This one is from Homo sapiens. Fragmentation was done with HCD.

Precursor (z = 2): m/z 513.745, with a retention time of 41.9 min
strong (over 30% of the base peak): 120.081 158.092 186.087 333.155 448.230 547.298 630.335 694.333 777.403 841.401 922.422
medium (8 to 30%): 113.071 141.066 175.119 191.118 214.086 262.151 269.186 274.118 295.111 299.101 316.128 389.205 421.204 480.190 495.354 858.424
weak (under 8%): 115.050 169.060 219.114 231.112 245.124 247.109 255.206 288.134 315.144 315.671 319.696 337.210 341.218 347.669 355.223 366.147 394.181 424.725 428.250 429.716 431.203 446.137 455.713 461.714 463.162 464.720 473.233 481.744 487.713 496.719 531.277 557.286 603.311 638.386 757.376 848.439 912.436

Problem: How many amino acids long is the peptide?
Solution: Peptide length = 8 residues.

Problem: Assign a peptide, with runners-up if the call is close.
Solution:
* NAFM(+15.99)VWSR, 0.99

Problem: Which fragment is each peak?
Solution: 120.081 = immonium F | 158.092 = a2 | 169.060 = b2-NH3 | 175.119 = y1 | 186.087 = b2 | 191.118 = int(AF-CO) | 219.114 = int(AF) | 245.124 = y2-NH3 | 247.109 = int(M(+15.99)V) | 262.151 = y2 | 274.118 = int(WS) | 295.111 = int(FM(+15.99)) | 315.144 = b3-H2O | 315.671 = y5-CH4SO++ | 316.128 = b3-NH3 | 333.155 = b3 | 347.669 = y5++ | 366.147 = int(AFM(+15.99)) | 389.205 = y6-CH4SO++ | 394.181 = int(FM(+15.99)V) | 421.204 = y6++ | 431.203 = y3-NH3 | 448.230 = y3 | 463.162 = b4-NH3 | 480.190 = b4 | 481.744 = prec-CH4SO++ | 547.298 = y4 | 630.335 = y5-CH4SO | 694.333 = y5 | 777.403 = y6-CH4SO | 841.401 = y6 | 848.439 = y7-CH4SO | 912.436 = y7

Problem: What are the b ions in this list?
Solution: b2, b3 and b4.

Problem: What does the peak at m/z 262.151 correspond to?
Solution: Ion y2 is the peak at m/z 262.151: the last 2 residues (SR), charge 1+.